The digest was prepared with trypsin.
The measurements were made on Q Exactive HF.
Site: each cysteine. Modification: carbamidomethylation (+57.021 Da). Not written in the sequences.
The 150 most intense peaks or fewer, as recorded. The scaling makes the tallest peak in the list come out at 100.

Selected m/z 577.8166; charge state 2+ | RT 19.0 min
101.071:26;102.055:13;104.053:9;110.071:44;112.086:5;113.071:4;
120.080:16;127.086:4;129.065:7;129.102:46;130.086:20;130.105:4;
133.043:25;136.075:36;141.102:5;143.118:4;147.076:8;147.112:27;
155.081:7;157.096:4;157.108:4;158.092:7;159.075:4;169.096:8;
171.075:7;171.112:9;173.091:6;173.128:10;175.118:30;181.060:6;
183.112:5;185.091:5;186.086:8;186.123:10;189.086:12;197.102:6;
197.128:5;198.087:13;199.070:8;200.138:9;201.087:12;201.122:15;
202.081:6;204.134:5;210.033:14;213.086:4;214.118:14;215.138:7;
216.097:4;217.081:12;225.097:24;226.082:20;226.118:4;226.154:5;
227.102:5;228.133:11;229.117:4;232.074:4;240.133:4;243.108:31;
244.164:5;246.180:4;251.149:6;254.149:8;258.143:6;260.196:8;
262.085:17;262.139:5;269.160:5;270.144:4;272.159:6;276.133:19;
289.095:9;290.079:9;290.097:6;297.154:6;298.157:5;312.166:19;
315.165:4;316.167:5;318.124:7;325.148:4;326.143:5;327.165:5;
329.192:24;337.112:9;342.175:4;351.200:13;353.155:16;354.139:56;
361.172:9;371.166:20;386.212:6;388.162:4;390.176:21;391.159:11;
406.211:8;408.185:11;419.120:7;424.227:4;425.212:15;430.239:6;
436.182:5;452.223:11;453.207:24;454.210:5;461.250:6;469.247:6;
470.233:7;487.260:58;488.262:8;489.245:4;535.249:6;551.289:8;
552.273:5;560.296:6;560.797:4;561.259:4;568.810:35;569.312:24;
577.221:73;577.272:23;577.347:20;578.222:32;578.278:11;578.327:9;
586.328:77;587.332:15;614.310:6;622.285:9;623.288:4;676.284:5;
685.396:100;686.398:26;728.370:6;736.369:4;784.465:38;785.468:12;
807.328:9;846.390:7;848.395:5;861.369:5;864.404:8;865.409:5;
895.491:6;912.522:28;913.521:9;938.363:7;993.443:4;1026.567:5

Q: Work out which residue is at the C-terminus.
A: That is arginine (R).

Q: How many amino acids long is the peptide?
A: 11 amino acid residues.

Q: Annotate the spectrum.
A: 175.118 (y1+ +R) | 329.192 (y3+ +PG) | 430.239 (y4+ +T) | 487.260 (y5+ +G) | 586.328 (y6+ +V) | 685.396 (y7+ +V) | 784.465 (y8+ +V) | 912.522 (y9+ +Q) | 1026.567 (y10+ +N) | 243.108 (b2+ +QN) | 371.166 (b3+ +Q) | 470.233 (b4+ +V) | 157.108 (y1-H2O+) | 158.092 (y1-NH3+) | 312.166 (y3-NH3+) | 469.247 (y5-H2O+) | 895.491 (y9-NH3+) | 225.097 (b2-H2O+) | 226.082 (b2-NH3+) | 353.155 (b3-H2O+) | 354.139 (b3-NH3+) | 452.223 (b4-H2O+) | 453.207 (b4-NH3+) | 551.289 (b5-H2O+) | 552.273 (b5-NH3+) | 101.071 (a1+) | 568.810 (p-H2O++) | 127.086 (int PG-CO) | 129.102 (int VG-CO) | 155.081 (int PG) | 157.096 (int VG) | 159.075 (int GT) | 200.138 (int QV-CO) | 228.133 (int QV) | 240.133 (int VGT-H2O) | 258.143 (int VGT) | 342.175 (int NQV) | 112.086 (immonium R-NH3) | 130.105 (int VG-CO isotope) | 454.210 (b4-NH3+ isotope) | 488.262 (y5+ isotope) | 569.312 (p-H2O++ isotope) | 587.332 (y6+ isotope) | 686.398 (y7+ isotope) | 785.468 (y8+ isotope) | 913.521 (y9+ isotope)

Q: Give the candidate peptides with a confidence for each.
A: QNQVVVGTPGR, probability 0.99

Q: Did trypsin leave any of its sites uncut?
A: Zero missed sites.

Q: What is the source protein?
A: RNA helicase (LOC116293930, A0A6P8HNP3, Actinia tenebrosa), residues 157 to 167.

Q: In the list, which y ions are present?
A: y1, y3, y4, y5, y6, y7, y8, y9 and y10.